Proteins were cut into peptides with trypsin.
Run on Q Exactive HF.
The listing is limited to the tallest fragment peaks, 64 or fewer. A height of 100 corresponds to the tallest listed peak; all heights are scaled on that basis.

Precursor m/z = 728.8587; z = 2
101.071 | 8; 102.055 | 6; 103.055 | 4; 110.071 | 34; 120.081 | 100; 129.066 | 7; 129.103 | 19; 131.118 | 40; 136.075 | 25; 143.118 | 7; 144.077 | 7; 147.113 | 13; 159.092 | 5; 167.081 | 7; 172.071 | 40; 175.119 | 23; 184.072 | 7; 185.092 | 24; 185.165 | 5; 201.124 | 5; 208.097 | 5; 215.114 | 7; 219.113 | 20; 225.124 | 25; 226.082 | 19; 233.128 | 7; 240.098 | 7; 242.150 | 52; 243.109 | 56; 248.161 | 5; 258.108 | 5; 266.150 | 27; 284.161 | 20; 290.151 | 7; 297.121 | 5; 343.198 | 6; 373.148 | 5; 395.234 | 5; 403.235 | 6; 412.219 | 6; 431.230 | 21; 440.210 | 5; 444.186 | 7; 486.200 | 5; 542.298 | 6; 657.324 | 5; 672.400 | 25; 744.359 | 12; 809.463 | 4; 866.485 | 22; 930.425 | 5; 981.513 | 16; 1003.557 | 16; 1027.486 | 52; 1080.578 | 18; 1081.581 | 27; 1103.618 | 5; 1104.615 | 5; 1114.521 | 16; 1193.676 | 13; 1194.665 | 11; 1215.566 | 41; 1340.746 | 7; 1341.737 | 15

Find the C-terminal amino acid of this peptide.
Lysine, written K.

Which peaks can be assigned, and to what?
m/z 101.07: immonium Q
m/z 120.08: immonium F
m/z 129.10: y1-H2O
m/z 147.11: y1
m/z 159.09: immonium W
m/z 225.12: b2-NH3
m/z 242.15: b2
m/z 248.16: y2
m/z 343.20: b3
m/z 395.23: y3
m/z 412.22: b4-H2O
m/z 486.20: int. PWSD
m/z 542.30: y4
m/z 657.32: y5
m/z 744.36: y6
m/z 930.43: y7
m/z 1027.49: y8
m/z 1114.52: y9
m/z 1215.57: y10

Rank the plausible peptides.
{"LQTSPWSDFFTK": "99%"}
Probably mixed in: NGAFAVPSVFIVDGHPLSSLR [z=3] - b2 172.07, y1 175.12, b3 243.11, y6 672.40, y7 809.46, y8 866.49, y9 981.51, y10 1080.58